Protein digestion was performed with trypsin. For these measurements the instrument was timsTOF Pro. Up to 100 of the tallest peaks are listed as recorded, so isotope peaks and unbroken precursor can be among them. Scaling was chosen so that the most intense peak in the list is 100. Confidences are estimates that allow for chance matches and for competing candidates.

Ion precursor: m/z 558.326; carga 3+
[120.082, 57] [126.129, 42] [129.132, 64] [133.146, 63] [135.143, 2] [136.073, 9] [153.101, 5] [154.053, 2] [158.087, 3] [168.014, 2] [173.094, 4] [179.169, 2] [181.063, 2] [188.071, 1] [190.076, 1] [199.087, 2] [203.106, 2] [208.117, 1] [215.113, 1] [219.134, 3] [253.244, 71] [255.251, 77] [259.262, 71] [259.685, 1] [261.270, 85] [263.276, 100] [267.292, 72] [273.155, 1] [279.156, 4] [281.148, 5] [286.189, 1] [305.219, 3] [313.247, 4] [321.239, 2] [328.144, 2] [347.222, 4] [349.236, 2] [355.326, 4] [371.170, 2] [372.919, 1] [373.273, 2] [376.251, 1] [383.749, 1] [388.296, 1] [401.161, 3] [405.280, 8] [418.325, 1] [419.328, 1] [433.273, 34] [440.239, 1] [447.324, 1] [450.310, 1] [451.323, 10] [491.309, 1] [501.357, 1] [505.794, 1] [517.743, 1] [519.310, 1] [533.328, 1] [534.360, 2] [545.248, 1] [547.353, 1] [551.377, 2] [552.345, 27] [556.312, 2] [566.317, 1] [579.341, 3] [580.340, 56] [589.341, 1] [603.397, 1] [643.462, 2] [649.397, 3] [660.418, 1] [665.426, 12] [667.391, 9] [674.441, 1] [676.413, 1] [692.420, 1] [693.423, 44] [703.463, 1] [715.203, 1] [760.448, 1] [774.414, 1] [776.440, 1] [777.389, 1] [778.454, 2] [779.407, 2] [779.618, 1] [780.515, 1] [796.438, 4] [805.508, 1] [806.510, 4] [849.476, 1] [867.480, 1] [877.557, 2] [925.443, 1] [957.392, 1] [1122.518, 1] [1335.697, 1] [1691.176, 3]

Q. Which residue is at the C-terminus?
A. That is lysine (K).

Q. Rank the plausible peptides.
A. (tmtpro)-QFLLAEDTK(tmtpro)
Estimated probability: 99%

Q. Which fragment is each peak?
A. 129.13 reporter ion, 133.15 reporter ion, 120.08 imm F, 580.34 b2, 693.42 b3, 126.13 reporter ion, 433.27 b1, 552.35 a2, 665.43 a3, 451.32 y1, 667.39 y3, 405.28 a1, 796.44 y4, 806.51 b4, 649.40 y3-18, 877.56 b5, 534.36 y2-18, 135.14 reporter ion, 779.41 y4-17, 867.48 y5, 849.48 y5-18

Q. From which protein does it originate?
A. Structural maintenance of chromosomes protein (Smc2, A0A9J7JAN7), residues 238 to 246.

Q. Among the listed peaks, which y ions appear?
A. y1, y3, y4 and y5.

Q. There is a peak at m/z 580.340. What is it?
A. Identity of m/z 580.340: b2 - the first 2 residues (QF), charge 1+.